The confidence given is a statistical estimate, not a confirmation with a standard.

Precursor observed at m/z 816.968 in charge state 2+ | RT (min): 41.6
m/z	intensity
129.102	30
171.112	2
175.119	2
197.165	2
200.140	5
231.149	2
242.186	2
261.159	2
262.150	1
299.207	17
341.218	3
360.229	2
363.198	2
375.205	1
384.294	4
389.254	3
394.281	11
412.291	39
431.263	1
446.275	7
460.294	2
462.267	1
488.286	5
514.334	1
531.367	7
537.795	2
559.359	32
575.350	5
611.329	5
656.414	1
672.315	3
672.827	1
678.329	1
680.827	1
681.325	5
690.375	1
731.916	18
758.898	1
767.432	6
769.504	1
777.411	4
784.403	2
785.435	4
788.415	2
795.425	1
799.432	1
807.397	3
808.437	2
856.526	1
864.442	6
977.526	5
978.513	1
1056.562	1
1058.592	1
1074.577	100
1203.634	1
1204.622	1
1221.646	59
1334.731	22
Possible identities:
  VAKIFPLSSDIVTSR | 0.99
Modifications: none | Chemical formula: C74H125N19O22 | Calculated mass: 1631.9247 Da | Backbone bonds with an ion: 14 of 14 | Neutral mass: 1631.921 Da
Interpreted peaks: 171.112: b(2) | 175.119: y(1) | 200.140: int. AK | 242.186: int. KI | 261.159: int. IF | 262.150: y(2) | 299.207: b(3) | 363.198: y(3) | 384.294: a(4) | 389.254: int. KIF | 394.281: b(4)-H2O | 412.291: b(4) | 460.294: int. AKIF | 462.267: y(4) | 531.367: a(5) | 537.795: y(10)++ | 559.359: b(5) | 575.350: y(5) | 611.329: y(11)++ | 656.414: b(6) | 690.375: y(6) | 731.916: y(13)++ | 767.432: y(14)++ | 769.504: b(7) | 777.411: y(7) | 856.526: b(8) | 864.442: y(8) | 977.526: y(9) | 1056.562: y(10)-H2O | 1058.592: b(10) | 1074.577: y(10) | 1203.634: y(11)-H2O | 1204.622: y(11)-NH3 | 1221.646: y(11) | 1334.731: y(12)

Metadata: Sample conditions: run type: standard. Tandem mass spectra were obtained by HCD. No biological sample was used; the peptides were synthesised.